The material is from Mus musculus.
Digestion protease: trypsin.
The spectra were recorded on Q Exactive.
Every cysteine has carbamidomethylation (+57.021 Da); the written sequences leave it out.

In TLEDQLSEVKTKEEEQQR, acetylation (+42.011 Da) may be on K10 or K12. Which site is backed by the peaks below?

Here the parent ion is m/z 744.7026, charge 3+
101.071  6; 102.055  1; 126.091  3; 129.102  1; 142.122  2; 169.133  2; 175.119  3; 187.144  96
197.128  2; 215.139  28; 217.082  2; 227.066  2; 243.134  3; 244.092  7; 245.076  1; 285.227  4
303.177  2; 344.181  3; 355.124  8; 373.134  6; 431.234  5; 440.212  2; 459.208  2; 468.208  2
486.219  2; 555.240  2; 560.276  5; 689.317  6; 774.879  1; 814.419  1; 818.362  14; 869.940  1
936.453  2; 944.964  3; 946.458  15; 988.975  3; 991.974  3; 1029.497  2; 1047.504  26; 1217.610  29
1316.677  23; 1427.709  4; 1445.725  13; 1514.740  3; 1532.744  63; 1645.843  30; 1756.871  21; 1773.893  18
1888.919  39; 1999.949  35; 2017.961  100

Ion evidence (y7 at 946.458 and y8 at 1047.504) fits K10, not K12. The location is K10: TLEDQLSEVK(+42.01)TKEEEQQR.

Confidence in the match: confident
Identified fragments: 2017.961 = y16; 187.144 = a2; 1532.744 = y12; 1888.919 = y15; 1999.949 = y16-H2O; 1645.843 = y13; 1217.610 = y9; 215.139 = b2; 1047.504 = y8; 1316.677 = y10; 1756.871 = y14-NH3; 1773.893 = y14; 946.458 = y7; 818.362 = y6; 1445.725 = y11; 355.124 = internal-EDQ-H2O; 244.092 = internal-DQ; 689.317 = y5; 101.071 = Imm-Q; 373.134 = internal-EDQ; 560.276 = y4; 431.234 = y3; 1427.709 = y11-H2O; 1514.740 = y12-H2O; 175.119 = y1; 944.964 = y15^2; 126.091 = Imm-K(ac)-NH3; 344.181 = b3; 243.134 = internal-LE; 936.453 = y15-NH3^2; 227.066 = internal-ED-H2O; 217.082 = internal-SE; 486.219 = internal-LEDQ; 1029.497 = b17^2; 459.208 = b4; 197.128 = b2-H2O; 303.177 = y2; 245.076 = internal-ED; 102.055 = Imm-E; 814.419 = y13-H2O^2